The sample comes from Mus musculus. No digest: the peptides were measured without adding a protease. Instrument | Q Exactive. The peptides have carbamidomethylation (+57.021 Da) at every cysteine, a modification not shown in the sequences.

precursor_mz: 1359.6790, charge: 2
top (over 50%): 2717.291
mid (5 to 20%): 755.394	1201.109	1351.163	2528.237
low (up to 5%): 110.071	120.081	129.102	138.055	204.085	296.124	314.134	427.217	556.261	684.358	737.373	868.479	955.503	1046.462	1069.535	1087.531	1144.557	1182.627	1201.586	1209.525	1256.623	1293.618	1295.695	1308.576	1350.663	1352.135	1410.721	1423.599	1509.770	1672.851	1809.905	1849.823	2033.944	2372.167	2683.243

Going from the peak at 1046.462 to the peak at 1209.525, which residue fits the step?
Here the gap is 163.063, a match for tyrosine (Y) with its residue mass of 163.063.

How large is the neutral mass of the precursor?
2717.343 Da. Working: subtract the proton mass 1.00728 from the m/z, then multiply by 2.

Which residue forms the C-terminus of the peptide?
N (asparagine).

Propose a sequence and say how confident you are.
PSELEKALSNLIDVYHNYSNIQGN
Probability: 99%

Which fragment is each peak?
- y9+, 1046.462
- y10+ +Y, 1209.525
- y11+ +V, 1308.576
- y12+ +D, 1423.599
- b3+ +PSE, 314.134
- b4+ +L, 427.217
- b5+ +E, 556.261
- b6+ +K, 684.358
- b7+ +A, 755.394
- b8+ +L, 868.479
- b9+ +S, 955.503
- b10+ +N, 1069.535
- b11+ +L, 1182.627
- b12+ +I, 1295.695
- b13+ +D, 1410.721
- b15+ +VY, 1672.851
- b16+ +H, 1809.905
- b19++ +NYS, 1087.531
- b20++ +N, 1144.557
- b21++ +I, 1201.109
- b23++ +QG, 1293.618
- b3-H2O+, 296.124
- b7-H2O+, 737.373
- b22-NH3++, 1256.623
- precursor-H2O++, 1350.663
- precursor-NH3++, 1351.163
- Imm-H, 110.071

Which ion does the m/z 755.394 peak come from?
Ion b7+ is the peak at m/z 755.394: the first 7 residues (PSELEKA), charge 1+.

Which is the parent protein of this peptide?
Protein S100-A8 (S100a8, P27005), residues 2 to 25.